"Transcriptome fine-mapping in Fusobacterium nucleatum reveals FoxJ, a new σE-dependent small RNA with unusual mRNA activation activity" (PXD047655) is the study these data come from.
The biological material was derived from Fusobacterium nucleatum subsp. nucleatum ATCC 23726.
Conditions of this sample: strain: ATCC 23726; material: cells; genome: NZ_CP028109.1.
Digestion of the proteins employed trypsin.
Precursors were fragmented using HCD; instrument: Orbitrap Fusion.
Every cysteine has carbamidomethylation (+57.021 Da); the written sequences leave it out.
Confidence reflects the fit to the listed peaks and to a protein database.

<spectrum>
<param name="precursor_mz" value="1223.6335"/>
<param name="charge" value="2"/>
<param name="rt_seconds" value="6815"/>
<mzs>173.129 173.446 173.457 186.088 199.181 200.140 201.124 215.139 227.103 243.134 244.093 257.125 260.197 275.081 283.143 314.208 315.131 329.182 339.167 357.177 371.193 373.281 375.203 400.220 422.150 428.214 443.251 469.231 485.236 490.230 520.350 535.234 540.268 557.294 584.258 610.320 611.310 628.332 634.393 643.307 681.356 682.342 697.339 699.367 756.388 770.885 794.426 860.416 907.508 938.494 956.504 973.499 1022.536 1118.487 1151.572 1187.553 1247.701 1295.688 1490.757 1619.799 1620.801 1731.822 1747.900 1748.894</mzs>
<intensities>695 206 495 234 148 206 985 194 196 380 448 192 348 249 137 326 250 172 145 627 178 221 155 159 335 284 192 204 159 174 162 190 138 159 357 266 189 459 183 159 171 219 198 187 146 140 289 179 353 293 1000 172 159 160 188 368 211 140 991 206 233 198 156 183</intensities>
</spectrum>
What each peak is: 260.197 y(2) +IK; 373.281 y(3) +L; 520.350 y(4) +F; 634.393 y(5) +N; 794.426 y(6) +C; 907.508 y(7) +L; 1022.536 y(8) +D; 1151.572 y(9) +E; 1490.757 y(12) +PEI; 1619.799 y(13) +E; 1747.900 y(14) +K; 201.124 b(2) +TV; 314.208 b(3) +L; 443.251 b(4) +E; 557.294 b(5) +N; 628.332 b(6) +A; 699.367 b(7) +A; 956.504 b(9) +KE; 1295.688 b(12) +PEI; 540.268 b(5)-NH3; 610.320 b(6)-H2O; 611.310 b(6)-NH3; 681.356 b(7)-H2O; 682.342 b(7)-NH3; 938.494 b(9)-H2O; 173.129 a(2); 186.088 internal NA; 200.140 internal AK; 215.139 internal LE-CO; 227.103 internal EP; 243.134 internal LE; 244.093 internal EN; 257.125 internal NAA; 275.081 internal CN; 315.131 internal ENA; 329.182 internal AKE; 339.167 internal LEN-H2O; 357.177 internal LEN; 375.203 internal NFL; 400.220 internal AAKE; 422.150 internal CNF; 428.214 internal LENA; 469.231 internal EPEI; 535.234 internal LCNF; 584.258 internal PEIED; 697.339 internal PEIEDL; 1620.801 y(13) iso1; 1748.894 y(14) iso1
Peptide: TVLENAAKEPEIEDLCNFLIK - secure
Modified residues: only the fixed ones
Chemical formula: C108H176N26O36S
Explained intensity: 82%
Backbone bonds with an ion: 16 of 20
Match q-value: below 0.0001
Source protein: UDP-N-acetylglucosamine 1-carboxyvinyltransferase (murA, Q8RIQ1)
Location: 183-203
Precursor neutral mass: 2445.252 Da
Residues whose order the peaks leave open: T1-V2, P10-I12, I20-K21